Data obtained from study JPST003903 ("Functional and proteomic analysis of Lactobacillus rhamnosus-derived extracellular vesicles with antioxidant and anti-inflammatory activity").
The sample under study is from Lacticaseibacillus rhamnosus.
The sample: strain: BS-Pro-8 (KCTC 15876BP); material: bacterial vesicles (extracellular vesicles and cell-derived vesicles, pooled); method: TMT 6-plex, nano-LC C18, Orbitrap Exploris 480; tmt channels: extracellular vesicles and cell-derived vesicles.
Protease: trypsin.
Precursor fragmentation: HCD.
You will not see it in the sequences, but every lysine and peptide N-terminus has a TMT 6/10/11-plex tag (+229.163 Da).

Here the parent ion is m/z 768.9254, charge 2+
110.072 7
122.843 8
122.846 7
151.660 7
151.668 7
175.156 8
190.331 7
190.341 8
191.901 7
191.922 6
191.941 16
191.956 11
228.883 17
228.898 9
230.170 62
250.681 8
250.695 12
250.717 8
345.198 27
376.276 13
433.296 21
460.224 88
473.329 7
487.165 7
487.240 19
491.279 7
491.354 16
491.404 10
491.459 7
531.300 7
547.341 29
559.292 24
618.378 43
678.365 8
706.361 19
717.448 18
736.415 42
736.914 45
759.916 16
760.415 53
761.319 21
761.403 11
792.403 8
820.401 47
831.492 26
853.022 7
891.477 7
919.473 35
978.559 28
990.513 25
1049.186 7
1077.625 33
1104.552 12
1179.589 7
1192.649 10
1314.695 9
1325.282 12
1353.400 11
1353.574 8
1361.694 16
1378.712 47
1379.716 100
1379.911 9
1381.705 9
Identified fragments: 376.276 = y1 +K; 433.296 = y2 +G; 547.341 = y3 +N; 618.378 = y4 +A; 717.448 = y5 +V; 831.492 = y6 +N; 978.559 = y7 +F; 1077.625 = y8 +V; 1192.649 = y9 +D; 345.198 = b1 +D; 460.224 = b2 +D; 559.292 = b3 +V; 706.361 = b4 +F; 820.401 = b5 +N; 919.473 = b6 +V; 990.513 = b7 +A; 1104.552 = b8 +N; 531.300 = a3; 678.365 = a4; 891.477 = a6; 759.916 = prec-H2O++; 760.415 = prec-NH3++; 230.170 = cleaved tag
Call: DDVFNVANGK
Probability correct: 99%
Other contenders: nothing close
Modified residues: only the fixed ones
Theoretical neutral mass: 1535.8350 Da
Mass error: +0.8 ppm
Bonds covered: 9 of 9
Observed mass: 1535.836 Da
Stretches of unproven order: none